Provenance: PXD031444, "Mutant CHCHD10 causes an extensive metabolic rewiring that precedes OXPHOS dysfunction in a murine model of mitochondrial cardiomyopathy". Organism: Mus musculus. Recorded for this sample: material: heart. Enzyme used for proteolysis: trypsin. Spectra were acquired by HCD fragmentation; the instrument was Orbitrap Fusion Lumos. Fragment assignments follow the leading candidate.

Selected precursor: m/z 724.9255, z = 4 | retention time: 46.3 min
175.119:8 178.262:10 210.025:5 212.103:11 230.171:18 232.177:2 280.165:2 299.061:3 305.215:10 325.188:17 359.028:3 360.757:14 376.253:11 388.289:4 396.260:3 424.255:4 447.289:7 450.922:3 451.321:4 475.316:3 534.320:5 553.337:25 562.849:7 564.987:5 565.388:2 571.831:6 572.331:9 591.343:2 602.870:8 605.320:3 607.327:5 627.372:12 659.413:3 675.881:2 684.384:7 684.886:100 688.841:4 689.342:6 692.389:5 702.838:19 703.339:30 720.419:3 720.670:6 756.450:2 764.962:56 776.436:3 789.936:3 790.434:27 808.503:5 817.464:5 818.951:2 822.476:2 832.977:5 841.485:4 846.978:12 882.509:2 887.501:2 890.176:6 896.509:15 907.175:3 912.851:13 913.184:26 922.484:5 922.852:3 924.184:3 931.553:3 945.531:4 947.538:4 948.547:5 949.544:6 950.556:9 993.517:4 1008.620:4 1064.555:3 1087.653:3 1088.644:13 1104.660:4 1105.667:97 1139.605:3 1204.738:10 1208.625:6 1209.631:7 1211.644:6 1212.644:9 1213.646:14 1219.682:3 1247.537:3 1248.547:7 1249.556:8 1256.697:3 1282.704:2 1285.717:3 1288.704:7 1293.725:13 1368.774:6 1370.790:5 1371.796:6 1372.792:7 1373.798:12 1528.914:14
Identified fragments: 175.119 y_1, 212.103 internal PN, 305.215 intact tag, 325.188 internal PNL, 376.253 b_1, 424.255 internal PNLV, 447.289 b_2, 534.320 b_3, 553.337 y_7^2, 562.849 b_6^2, 591.343 b_4, 602.870 y_8^2, 627.372 b_7^2, 659.413 y_9^2, 675.881 b_8-H2O^2, 684.886 b_8^2, 692.389 b_5, 720.419 parent-H2O^4, 720.670 parent-NH3^4, 756.450 y_11-NH3^2, 764.962 y_11^2, 790.434 b_10^2, 808.503 y_4, 817.464 y_17^3, 822.476 y_12^2, 846.978 b_11^2, 887.501 b_12-H2O^2, 896.509 b_12^2, 931.553 internal PSISNK[TMTpro], 1008.620 y_6, 1087.653 y_7-H2O, 1088.644 y_7-NH3, 1105.667 y_7, 1204.738 y_8, 1368.774 b_8, 1528.914 y_11
Best match: [TMTpro]-AASGTK[TMTpro]EDPNLVPSISNK[TMTpro]R [99%]
Modified residues: a TMTpro tag on the N-terminus, a TMTpro tag on K6 and a TMTpro tag on K18
Chemical formula: C107[13C]21H217N29[15N]6O39
Theoretical neutral mass: 2895.6600 Da
Explained intensity: 56%
Bond coverage: 14 of 18
Measured neutral mass: 2895.673 Da